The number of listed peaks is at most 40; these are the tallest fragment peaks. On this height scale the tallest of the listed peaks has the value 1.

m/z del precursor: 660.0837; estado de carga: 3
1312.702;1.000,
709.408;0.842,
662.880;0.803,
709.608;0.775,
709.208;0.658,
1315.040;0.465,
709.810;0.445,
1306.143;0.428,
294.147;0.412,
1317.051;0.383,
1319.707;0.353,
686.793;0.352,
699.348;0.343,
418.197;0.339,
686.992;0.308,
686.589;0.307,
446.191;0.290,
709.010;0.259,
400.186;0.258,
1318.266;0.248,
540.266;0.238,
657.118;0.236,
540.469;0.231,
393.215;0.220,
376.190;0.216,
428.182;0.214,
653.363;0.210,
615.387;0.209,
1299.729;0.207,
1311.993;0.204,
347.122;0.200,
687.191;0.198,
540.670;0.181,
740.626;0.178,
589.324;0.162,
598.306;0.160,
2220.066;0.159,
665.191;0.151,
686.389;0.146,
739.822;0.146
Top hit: [Gln->pyro-Glu]-QKIVVKVLKAQAQSQKAK
Estimated probability: 40%
Alternative assignments: PRVKSPERVKSPKRVKS, probability 5%
Different peptides fit this precursor.

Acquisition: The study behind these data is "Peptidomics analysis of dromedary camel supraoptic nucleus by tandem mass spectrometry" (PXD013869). Sampled organism(s): Camelus dromedarius. Recorded for this sample: run type: fraction series; material: supraoptic nucleus; setting: winter; extract: aqueous 2,5-dihydroxybenzoic acid extract, C18 HPLC fraction. The spectra come from peptides that were not subjected to protease digestion. Instrument for these spectra: impact HD.